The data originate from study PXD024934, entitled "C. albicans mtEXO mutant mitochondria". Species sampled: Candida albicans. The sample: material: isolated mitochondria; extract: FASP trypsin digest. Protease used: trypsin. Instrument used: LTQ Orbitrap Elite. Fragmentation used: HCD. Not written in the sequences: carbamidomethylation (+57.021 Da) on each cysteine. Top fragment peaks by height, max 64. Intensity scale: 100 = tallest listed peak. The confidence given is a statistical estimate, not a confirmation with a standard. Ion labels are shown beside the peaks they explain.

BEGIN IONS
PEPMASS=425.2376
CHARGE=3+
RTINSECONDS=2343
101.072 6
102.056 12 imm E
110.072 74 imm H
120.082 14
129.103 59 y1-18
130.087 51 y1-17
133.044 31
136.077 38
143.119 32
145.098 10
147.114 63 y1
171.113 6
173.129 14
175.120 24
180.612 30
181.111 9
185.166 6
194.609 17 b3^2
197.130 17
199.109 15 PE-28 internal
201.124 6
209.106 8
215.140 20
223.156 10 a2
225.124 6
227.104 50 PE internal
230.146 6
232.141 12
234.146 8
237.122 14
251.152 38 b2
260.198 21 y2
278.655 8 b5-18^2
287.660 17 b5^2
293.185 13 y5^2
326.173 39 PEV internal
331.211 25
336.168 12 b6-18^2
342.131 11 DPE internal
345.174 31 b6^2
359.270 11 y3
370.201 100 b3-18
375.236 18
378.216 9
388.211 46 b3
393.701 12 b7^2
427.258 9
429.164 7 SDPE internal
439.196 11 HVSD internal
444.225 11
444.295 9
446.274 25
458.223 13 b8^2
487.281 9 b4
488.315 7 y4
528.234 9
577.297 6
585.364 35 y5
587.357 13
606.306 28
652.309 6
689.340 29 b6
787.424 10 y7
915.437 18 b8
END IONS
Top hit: HLHVSDPEVIK
Estimated confidence: 99%
Modifications: none
Theoretical neutral mass: 1272.6826 Da
Error: +6.5 ppm
Intensity explained: 64%
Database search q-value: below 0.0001
Protein match: Lon protease homolog, mitochondrial (PIM1, Q5A6N1)
Residues: 201-211
Organism: Candida albicans
Precursor neutral mass: 1272.691 Da
Order not shown by the fragments: H1-L2